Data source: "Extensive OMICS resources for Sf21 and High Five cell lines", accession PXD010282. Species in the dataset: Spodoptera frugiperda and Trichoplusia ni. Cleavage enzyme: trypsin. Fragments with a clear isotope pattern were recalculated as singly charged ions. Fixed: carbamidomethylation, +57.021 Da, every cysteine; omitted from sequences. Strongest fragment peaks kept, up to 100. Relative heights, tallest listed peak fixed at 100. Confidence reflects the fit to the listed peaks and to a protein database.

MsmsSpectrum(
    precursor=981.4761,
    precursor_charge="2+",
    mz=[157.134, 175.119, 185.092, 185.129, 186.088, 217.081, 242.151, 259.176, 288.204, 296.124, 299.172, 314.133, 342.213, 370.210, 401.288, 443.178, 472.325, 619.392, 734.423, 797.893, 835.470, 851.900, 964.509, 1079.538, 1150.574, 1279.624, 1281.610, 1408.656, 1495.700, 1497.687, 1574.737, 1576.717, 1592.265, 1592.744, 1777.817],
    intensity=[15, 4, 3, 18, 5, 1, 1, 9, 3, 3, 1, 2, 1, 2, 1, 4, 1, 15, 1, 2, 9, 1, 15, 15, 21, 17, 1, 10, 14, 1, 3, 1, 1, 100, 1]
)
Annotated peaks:
175.119 y1
288.204 y2
401.288 y3
472.325 y4
619.392 y5
734.423 y6
835.470 y7
964.509 y8
1079.538 y9
1150.574 y10
1279.624 y11
1408.656 y12
1495.700 y13
1592.744 y14
1777.817 y16
185.129 b2
242.151 b3
370.210 b4
1574.737 y14-H2O
851.900 y15-H2O^2+
157.134 a2
342.213 a4
185.092 internal PS
186.088 internal GQ
217.081 internal SE
296.124 internal PSE-H2O
299.172 internal IGQ
314.133 internal PSE
443.178 internal PSEE
Top candidate: AIGQPSEEADETDFALLR (prob. 99%)
Elemental formula: C84H132N22O32 | Explained intensity: 95% | Stretches of unproven order: A1-I2